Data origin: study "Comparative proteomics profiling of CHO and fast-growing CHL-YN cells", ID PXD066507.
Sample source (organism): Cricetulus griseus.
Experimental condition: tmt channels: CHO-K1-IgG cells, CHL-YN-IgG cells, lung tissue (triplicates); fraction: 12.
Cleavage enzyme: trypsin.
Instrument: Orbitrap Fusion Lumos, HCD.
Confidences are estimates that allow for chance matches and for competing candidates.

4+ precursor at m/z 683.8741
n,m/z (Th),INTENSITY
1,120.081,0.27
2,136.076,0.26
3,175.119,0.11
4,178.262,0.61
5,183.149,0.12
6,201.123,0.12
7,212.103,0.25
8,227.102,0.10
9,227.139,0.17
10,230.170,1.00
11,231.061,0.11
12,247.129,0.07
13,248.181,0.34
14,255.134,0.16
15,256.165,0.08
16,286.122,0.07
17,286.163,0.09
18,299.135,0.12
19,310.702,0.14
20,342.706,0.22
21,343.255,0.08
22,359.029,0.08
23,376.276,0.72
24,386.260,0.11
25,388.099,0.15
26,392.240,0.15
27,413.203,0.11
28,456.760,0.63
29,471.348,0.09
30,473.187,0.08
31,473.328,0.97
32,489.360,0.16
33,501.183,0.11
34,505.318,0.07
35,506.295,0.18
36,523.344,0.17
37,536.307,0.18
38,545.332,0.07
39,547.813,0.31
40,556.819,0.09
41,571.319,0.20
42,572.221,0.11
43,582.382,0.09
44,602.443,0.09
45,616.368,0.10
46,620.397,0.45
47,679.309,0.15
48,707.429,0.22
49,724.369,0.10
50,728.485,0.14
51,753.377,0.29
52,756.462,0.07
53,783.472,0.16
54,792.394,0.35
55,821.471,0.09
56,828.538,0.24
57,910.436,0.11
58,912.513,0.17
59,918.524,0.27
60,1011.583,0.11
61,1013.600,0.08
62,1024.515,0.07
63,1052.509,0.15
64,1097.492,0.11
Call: (tmt)-GFHLVEVTYDDVPIPNSPFK(tmt)
Estimated confidence: 99%
Not ruled out: none found
Modified residues: a TMT 6/10/11-plex tag on the N-terminus and a TMT 6/10/11-plex tag on K20 | Chemical formula: C123[13C]8H196N26[15N]2O35 | Error: +1.7 ppm | Explained intensity: 54% | Backbone bonds with an ion: 13 of 19 | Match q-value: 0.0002
Peak labels:
y1: 376.28
y2: 523.34
y3: 620.40
y3++: 310.70
y4: 707.43
y5: 821.47
y6: 918.52
b3: 571.32
b3++: 286.16
b4++: 342.71
b5: 783.47
b5++: 392.24
b6: 912.51
b6++: 456.76
b7: 1011.58
b7++: 506.30
b8++: 556.82
b11++: 753.38
y7-H2O: 1013.60
b8-H2O++: 547.81
VT internal: 201.12
PN internal: 212.10
DD internal: 231.06
PNS internal: 299.14
imm. F: 120.08
imm. Y: 136.08
intact tag: 230.17